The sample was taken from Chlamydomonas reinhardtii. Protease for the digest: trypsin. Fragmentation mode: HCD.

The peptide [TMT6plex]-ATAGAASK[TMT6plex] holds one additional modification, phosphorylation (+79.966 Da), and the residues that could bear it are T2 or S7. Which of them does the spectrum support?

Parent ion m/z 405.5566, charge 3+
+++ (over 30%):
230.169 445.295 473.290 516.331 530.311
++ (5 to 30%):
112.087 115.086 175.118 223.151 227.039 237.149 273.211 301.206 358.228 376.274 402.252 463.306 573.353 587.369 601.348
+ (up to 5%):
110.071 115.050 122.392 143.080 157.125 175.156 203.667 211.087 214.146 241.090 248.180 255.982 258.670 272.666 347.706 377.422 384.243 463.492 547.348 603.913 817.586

ion(s): b2 at 402.252, b3 at 473.290 and b4 at 530.311 | fits: S7 | does not fit: T2. S7 carries the modification: [TMT6plex]-ATAGAAS[Phospho]K[TMT6plex].

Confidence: secure, 99%
Explained peaks: 115.086 internal AA-CO, 143.080 internal AA, 223.151 y2-H3PO4++, 230.169 intact tag, 258.670 y3-H3PO4++, 273.211 a1, 301.206 b1, 376.274 y1, 384.243 b2-H2O, 402.252 b2, 445.295 a3, 473.290 b3, 516.331 y3-H3PO4, 530.311 b4, 573.353 a5, 587.369 y4-H3PO4, 601.348 b5